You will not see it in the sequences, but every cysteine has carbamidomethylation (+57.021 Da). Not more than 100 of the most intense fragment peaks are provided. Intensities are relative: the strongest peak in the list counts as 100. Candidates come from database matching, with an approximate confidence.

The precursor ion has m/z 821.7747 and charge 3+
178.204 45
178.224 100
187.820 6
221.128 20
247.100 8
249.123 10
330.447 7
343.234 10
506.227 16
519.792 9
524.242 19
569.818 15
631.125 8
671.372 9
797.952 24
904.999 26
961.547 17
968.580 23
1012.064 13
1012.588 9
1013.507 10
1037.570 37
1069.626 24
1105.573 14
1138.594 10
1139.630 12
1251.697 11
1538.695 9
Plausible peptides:
#1 (pyro)-QDLTTLDVTK(gg)LTPLSHEVISR, probability 90%
PTMs: cyclisation to pyroglutamate on the N-terminus and a diglycine remnant of ubiquitin on K10 | Calculated monoisotopic mass: 2462.3017 Da | Precursor error: +0.2 ppm | Explained intensity: 31% | Order taken from the database: Q1-T4, D7-V8, T9-K10, P13-R21
Fragment ions:
524.24 b5-H2O
569.82 y10^2
797.95 y13^2
905.00 y15^2
961.55 y16^2
1012.06 y17^2
1037.57 y9
1251.70 y11

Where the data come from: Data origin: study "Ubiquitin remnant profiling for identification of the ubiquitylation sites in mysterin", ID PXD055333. This sample is of Homo sapiens origin. Sample details: strain: HEK293T; material: cells; genotype: mysterin RING finger mutant (H4014N) overexpression; extract: K-ε-GG ubiquitin remnant peptide enrichment. Protein digestion was performed with trypsin. How were the spectra acquired? On Orbitrap Fusion Lumos, using HCD.